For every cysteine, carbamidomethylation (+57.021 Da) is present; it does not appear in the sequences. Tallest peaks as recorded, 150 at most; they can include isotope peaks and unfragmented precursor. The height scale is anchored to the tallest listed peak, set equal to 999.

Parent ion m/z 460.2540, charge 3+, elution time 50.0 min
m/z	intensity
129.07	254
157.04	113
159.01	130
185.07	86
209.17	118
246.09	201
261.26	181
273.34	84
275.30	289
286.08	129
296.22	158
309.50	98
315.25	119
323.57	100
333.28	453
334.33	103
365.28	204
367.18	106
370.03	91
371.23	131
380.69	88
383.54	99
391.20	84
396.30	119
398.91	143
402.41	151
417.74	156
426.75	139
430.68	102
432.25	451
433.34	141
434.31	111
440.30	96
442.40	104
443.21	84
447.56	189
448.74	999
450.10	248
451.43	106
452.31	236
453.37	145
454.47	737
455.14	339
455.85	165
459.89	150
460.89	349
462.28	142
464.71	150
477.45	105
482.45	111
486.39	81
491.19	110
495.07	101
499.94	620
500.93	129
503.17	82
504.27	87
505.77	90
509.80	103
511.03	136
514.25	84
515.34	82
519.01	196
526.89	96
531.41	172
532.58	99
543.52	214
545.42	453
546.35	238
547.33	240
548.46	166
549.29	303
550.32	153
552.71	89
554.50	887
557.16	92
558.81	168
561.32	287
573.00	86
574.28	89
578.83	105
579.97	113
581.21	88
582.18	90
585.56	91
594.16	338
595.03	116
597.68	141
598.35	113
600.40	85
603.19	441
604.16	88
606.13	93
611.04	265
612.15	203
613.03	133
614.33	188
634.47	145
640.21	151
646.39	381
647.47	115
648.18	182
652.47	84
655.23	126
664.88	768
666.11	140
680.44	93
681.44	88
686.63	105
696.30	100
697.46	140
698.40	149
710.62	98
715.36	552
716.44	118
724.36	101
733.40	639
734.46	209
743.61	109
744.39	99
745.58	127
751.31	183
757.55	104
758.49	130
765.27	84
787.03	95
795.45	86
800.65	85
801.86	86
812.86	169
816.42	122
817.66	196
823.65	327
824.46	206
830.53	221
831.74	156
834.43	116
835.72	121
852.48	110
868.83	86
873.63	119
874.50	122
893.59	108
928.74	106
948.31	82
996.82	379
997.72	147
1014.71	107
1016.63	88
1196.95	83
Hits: {"GVAHSPPSTLVWK": "99%"}
PTMs: none | Calculated mass: 1377.7405 Da | Mass error: -0.2 ppm | Explained intensity: 19% | Bonds covered: 7 of 12 | Species: Homo sapiens | Specificity: one end was not made by the enzyme
Annotation:
- 333.28: y2+
- 432.25: y3+
- 545.42: y4+
- 830.53: y7+
- 157.04: b2+
- 365.28: b4+
- 452.31: b5+
- 549.29: b6+
- 275.30: b6++
- 834.43: b9+
- 417.74: b9++
- 367.18: b8++ or y6++
- 646.39: y5+ or b7+
- 733.40: y6+ or b8+
- 454.47: p-H2O+++
- 433.34: y3+ iso1

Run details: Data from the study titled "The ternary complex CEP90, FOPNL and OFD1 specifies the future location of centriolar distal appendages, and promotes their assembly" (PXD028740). The biological material was derived from Homo sapiens. BioID proximity labelling with FOPNL as bait was used to find proteins near the centrosomal pool of FOPNL in human cells. Centrosome-nucleus complexes from Flp-In HEK293 cells expressing myc-BirA-FOPNL or myc-BirA alone were purified on streptavidin and analysed by label-free LC-MS/MS, with 2 and 3 replicates respectively. Digestion protease: trypsin. Instrument: Orbitrap Fusion; fragmentation: CID. Fragment masses are of low resolution, good to about 0.5 m/z.